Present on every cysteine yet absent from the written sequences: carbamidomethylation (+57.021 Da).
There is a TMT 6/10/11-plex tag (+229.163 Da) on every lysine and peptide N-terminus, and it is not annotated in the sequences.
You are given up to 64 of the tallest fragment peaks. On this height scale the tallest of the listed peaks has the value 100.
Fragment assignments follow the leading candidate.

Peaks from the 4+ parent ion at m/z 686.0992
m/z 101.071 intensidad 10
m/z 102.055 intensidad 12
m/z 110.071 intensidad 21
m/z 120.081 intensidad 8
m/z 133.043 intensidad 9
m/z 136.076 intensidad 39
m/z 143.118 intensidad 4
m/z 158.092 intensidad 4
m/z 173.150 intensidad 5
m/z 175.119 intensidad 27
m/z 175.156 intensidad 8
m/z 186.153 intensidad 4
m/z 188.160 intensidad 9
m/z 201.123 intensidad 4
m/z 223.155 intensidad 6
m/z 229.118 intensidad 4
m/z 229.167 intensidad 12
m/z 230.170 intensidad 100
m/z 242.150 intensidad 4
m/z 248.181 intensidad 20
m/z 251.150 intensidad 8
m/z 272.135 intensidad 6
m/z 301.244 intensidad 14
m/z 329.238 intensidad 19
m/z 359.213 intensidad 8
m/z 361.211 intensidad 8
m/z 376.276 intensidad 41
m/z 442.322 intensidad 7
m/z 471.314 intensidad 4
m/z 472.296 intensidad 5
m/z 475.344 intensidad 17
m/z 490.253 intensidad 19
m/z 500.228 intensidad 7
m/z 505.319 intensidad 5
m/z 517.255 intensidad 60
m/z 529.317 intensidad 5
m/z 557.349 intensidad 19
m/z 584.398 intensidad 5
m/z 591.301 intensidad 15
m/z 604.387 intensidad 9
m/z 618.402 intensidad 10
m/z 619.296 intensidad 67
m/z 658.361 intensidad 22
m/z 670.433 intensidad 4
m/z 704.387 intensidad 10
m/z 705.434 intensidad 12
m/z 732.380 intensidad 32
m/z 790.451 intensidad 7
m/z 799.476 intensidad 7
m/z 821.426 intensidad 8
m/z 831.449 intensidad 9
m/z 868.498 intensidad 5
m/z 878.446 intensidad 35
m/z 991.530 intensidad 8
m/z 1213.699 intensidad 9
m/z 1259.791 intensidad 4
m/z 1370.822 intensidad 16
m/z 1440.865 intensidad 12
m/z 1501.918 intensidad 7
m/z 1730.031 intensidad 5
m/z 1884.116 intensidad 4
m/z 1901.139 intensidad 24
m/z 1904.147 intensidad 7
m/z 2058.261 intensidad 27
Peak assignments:
mz,ion
102.06,imm(E)
110.07,imm(H)
133.04,imm(C(cam))
158.09,y1-NH3
175.12,y1
230.17,tag ion
242.15,GAL internal
272.14,y2-NH3
361.21,b1
490.25,b2
500.23,y4-NH3
517.26,y4
591.30,a3
619.30,b3
704.39,a4
732.38,b4
831.45,b5
Best match: MEEIVEGCTGALHILARDPMNR - strong, 90%
Mods: only the fixed ones; Precursor mass error: +0.6 ppm; Bonds covered: 7 of 21; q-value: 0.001; From protein: Junction plakoglobin (JUP, P14923); Location: 556-577; Protein's organism: Homo sapiens; Order not fixed by the main ion series: E6-D18, P19-N21

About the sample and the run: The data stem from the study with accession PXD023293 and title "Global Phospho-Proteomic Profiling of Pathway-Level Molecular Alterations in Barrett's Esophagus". The origin of the sample is Homo sapiens. The sample: material: esophageal biopsy; multiplexed: Barrett's esophagus, paired adjacent normal and non-Barrett's control biopsies. Protease used: trypsin. Note that the instrument was Q Exactive HF-X. Fragment peaks have been charge-reduced to 1+ wherever their charge could be determined.